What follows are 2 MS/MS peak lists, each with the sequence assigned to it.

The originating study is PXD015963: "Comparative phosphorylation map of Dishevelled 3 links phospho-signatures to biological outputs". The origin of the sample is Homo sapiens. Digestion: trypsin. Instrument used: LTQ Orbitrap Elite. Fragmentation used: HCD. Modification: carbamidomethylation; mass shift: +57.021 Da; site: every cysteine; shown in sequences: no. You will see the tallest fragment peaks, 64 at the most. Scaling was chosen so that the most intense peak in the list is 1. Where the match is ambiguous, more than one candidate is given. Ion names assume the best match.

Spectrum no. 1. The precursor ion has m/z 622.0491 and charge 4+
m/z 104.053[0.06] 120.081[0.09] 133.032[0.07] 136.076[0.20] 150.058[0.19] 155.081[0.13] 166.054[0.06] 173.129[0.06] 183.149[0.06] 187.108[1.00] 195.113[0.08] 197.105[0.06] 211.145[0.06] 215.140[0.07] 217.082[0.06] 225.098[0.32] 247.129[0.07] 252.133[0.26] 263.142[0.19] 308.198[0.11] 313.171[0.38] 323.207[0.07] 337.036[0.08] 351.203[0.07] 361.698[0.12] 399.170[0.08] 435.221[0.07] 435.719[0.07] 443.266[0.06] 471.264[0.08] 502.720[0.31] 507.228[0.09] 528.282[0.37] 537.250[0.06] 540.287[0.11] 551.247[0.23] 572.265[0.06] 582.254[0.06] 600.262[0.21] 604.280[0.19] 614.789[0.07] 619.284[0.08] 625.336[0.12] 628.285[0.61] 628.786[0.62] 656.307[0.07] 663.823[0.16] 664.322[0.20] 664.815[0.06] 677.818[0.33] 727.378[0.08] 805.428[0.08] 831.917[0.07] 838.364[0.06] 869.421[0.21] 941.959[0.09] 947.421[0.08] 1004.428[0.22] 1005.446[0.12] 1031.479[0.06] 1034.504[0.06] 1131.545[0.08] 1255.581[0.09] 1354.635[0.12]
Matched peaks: 628.786 is b12++ isotope, 628.285 is b12++, 528.282 is internal PPLYG, 677.818 is b13++, 225.098 is b2+, 502.720 is b9++, 252.133 is internal GPP, 551.247 is b10++, 1004.428 is b9+, 600.262 is b5+, 136.076 is imm Y, 150.058 is y1+, 604.280 is y5+, 263.142 is y2+, 625.336 is internal PPLYGP, 1354.635 is b13+, 540.287 is y5-CH4SO+, 308.198 is internal PPL, 507.228 is y4+, 947.421 is b8+, 1131.545 is y10+, 619.284 is b12-H2O++, 399.170 is internal GPPM(ox), 351.203 is internal PPGV, 572.265 is a5+, 582.254 is b5-H2O+, 104.053 is imm M, 197.105 is a2+, 1034.504 is y9+
Top candidate: SHHTHPSYGPPGVPPLYGPPM(ox)LM - very high
Modifications: oxidation on M21; Precursor mass error: -1.8 ppm; Intensity explained: 57%; Order taken from the database: S1-H2, H3-H5, P6-Y8, P11-G12, P15-G18, P20-M21

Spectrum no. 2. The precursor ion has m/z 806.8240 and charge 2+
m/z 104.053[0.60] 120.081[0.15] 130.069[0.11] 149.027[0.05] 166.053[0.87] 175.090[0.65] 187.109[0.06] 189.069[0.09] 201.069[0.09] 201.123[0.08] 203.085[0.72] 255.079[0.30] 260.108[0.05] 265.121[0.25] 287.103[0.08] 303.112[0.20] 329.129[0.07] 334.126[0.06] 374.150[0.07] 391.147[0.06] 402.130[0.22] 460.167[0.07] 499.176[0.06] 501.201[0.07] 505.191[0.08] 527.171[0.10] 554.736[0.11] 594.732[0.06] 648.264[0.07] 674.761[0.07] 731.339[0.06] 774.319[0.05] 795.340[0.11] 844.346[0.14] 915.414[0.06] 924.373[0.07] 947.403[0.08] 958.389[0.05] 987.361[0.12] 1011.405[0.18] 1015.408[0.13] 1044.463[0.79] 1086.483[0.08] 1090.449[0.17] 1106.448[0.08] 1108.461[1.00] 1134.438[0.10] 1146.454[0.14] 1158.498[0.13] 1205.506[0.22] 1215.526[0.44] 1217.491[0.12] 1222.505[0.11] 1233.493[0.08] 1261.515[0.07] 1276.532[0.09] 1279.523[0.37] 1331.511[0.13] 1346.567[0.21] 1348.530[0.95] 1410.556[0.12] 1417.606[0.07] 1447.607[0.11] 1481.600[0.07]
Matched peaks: 1108.461 is y9+, 1348.530 is b12+, 166.053 is y1+, 1044.463 is y9-CH4SO+, 203.085 is b2+, 175.090 is a2+, 104.053 is imm M, 1215.526 is y11-CH4SO+, 1279.523 is y11+, 265.121 is y2+, 402.130 is y3+, 1346.567 is y12-CH4SO+, 303.112 is internal MGN, 1011.405 is y8+, 1090.449 is y9-H2O+, 120.081 is imm F, 1331.511 is b12-NH3+, 1410.556 is y12+, 1222.505 is y10+, 795.340 is y6+, 1447.607 is b13+, 189.069 is internal MG, 201.123 is y2-CH4SO+, 505.191 is b5+, 924.373 is y7+, 1481.600 is y13+, 501.201 is y4+, 1261.515 is y11-H2O+, 648.264 is y5+, 374.150 is internal AMGN, 1417.606 is y13-CH4SO+, 391.147 is b4+, 334.126 is b3+, 731.339 is y6-CH4SO+, 260.108 is internal AMG
Top candidate: MAMGNPSEFFVDVM(ox) with a sodium ion in place of a proton (+21.982 Da); the site is not settled - high